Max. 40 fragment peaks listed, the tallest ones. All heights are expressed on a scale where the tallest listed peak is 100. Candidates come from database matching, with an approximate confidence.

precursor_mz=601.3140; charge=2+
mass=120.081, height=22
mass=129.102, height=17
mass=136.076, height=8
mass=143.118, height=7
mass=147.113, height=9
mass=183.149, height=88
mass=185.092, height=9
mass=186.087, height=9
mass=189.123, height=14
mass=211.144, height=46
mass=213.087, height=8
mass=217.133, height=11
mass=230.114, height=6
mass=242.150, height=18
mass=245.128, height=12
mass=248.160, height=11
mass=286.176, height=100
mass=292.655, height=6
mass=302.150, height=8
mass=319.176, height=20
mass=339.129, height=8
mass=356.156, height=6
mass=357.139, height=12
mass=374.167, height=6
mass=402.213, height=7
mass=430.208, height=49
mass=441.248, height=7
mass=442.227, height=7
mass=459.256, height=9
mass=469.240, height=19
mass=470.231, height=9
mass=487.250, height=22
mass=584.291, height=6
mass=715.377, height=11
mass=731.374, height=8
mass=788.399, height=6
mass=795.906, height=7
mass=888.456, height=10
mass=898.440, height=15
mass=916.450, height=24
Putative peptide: QTSGLPFGQPIG [99%]
Calculated mass: 1200.6139 Da
Precursor mass error: -0.4 ppm
Intensity explained: 77%
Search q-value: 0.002
Source protein: Inter-alpha-trypsin inhibitor heavy chain 3b, tandem duplicate 1 (LOC127372346, A0A8P4KPX1)
Residues: 594-605
Protein's organism: Dicentrarchus labrax
Observed mass: 1200.613 Da
Residues the ladder does not order: Q1-T2, S3-G4, P6-F7, I11-G12
Annotation: 189.123 (y2), 286.176 (y3), 715.377 (y7), 230.114 (b2), 374.167 (b4), 487.250 (b5), 731.374 (b7), 788.399 (b8), 916.450 (b9), 213.087 (b2-NH3), 356.156 (b4-H2O), 357.139 (b4-NH3), 469.240 (b5-H2O), 898.440 (b9-H2O), 459.256 (a5), 888.456 (a9), 183.149 (internal LP-CO), 186.087 (internal GQ), 211.144 (internal LP), 217.133 (internal PF-CO), 245.128 (internal PF), 302.150 (internal PFG), 430.208 (internal PFGQ), 120.081 (Imm-F)

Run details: The biological source of the sample is Dicentrarchus labrax. The proteins were cleaved with trypsin. Instrument = Orbitrap Exploris 480.